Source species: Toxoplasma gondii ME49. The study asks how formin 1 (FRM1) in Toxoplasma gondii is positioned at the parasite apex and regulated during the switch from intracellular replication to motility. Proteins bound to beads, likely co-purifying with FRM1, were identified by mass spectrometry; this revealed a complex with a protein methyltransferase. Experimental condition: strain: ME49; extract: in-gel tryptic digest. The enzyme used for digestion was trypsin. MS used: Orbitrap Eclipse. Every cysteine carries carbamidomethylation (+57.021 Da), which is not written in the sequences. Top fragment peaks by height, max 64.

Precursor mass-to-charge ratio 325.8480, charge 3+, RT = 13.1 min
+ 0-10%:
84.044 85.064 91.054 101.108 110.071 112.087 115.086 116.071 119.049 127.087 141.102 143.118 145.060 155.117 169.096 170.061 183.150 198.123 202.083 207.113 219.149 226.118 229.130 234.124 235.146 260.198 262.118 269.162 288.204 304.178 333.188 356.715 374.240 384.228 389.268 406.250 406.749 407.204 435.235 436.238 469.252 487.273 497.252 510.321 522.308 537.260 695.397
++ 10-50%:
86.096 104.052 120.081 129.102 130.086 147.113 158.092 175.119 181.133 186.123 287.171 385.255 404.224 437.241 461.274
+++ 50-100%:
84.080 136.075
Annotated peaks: y1 = 147.113 | y2 = 260.198 | y4 = 374.240 | y5 = 461.274 | b3 = 287.171 | b4 = 384.228 | y1-18 = 129.102 | y1-17 = 130.086 | b2-18 = 198.123 | b3-18 = 269.162 | b5-18 = 497.252 | a1 = 101.108 | int(SGG) = 202.083 | imm K-17 = 84.080 | imm L/I = 86.096 | imm M = 104.052
Peptide call: KSAPMSGGIK
Chance of being right: 99%
Formula: C41H74N12O13S; Mass error: +0.3 ppm; Explained intensity: 43%; Measured neutral mass: 974.522 Da